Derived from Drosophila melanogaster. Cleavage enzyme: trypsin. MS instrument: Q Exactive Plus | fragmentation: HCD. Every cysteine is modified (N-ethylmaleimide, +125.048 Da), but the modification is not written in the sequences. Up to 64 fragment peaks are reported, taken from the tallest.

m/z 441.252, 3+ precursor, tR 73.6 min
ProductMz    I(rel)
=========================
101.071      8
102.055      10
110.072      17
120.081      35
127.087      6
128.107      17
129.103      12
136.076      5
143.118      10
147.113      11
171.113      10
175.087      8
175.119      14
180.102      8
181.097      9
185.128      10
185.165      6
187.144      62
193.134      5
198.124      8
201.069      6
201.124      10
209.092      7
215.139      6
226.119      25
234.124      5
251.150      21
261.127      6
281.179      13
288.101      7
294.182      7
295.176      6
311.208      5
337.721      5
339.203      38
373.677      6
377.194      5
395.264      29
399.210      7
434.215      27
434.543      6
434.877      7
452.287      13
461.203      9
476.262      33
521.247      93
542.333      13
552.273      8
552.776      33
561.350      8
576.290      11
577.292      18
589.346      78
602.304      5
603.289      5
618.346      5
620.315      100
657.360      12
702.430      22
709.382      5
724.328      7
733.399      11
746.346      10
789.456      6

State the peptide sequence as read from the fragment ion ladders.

The precursor is at m/z 441.252, its charge is 3+, and its neutral mass is 1320.734 Da.

The y series is read from the C-terminus and starts from water plus a proton (19.018):
y1 175.119: +156.101 = R
y? 377.194: +202.075 = a gap (could be A + M, or D + S, in either order)
y? 434.215: +57.021 = G
y? 521.247: +87.032 = S
y? 620.315: +99.068 = V
y? 733.399: +113.084 = L/I
The gap from the last y ion to the whole peptide (MH+) is 588.34, which corresponds to a gap of unknown composition

b series, read from the N-terminus, beginning at a proton (1.007):
b2 251.150: +250.143 = a gap (could be H + L/I, in either order)
b4 476.262: +225.112 = a gap (could be P + Q, in either order)
b5 589.346: +113.084 = L/I
b6 702.430: +113.084 = L/I

Result: [250.143 Da][225.112 Da]LLVSG[202.075 Da]R, incomplete where a mass is shown. Leu and Ile weigh the same, so both are written L.

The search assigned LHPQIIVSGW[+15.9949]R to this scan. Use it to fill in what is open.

250.143 Da is LH, whose residues add up to 250.143.
225.112 Da is PQ, whose residues add up to 225.111.
202.075 Da is W[+15.9949], whose residues add up to 202.074.
The peptide's calculated mass is 1320.730 Da.

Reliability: 90%
Labelled peaks: 175.119: y1; 377.194: y2; 434.215: y3; 521.247: y4; 261.127: y4 2+; 620.315: y5; 733.399: y6; 251.150: b2; 476.262: b4; 589.346: b5; 295.176: b5 2+; 702.430: b6; 602.304: y5-H2O; 603.289: y5-NH3; 561.350: a5; 198.124: PQ-CO internal; 226.119: PQ internal; 339.203: PQI internal; 452.287: PQII internal; 101.071: imm(Q); 110.072: imm(H)